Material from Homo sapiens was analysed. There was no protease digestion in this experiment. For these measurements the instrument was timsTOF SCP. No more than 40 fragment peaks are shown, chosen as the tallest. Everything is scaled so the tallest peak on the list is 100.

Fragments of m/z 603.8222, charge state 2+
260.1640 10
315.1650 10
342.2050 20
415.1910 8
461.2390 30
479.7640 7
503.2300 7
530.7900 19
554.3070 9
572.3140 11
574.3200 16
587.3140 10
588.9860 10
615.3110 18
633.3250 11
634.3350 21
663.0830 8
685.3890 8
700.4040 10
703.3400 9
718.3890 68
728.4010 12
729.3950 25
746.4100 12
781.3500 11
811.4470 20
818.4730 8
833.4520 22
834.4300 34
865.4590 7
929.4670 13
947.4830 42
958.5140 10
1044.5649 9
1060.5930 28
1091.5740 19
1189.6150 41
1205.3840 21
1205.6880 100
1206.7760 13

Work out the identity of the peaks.
- y2 +LQ, 260.1640
- y4 +SN, 461.2390
- y5 +L, 574.3200
- y7 +GS, 718.3890
- y8 +F, 865.4590
- b3 +LLD, 342.2050
- b6 +FGS, 633.3250
- b7 +L, 746.4100
- b8 +S, 833.4520
- b9 +N, 947.4830
- b10 +L, 1060.5930
- b6-H2O, 615.3110
- b7-H2O, 728.4010
- b9-H2O, 929.4670
- int LSN, 315.1650

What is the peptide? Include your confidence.
LLDFGSLSNLQ
Probability correct: 99%

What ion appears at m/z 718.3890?
m/z 718.3890 corresponds to y7, i.e. the last 7 residues (GSLSNLQ), charge 1+.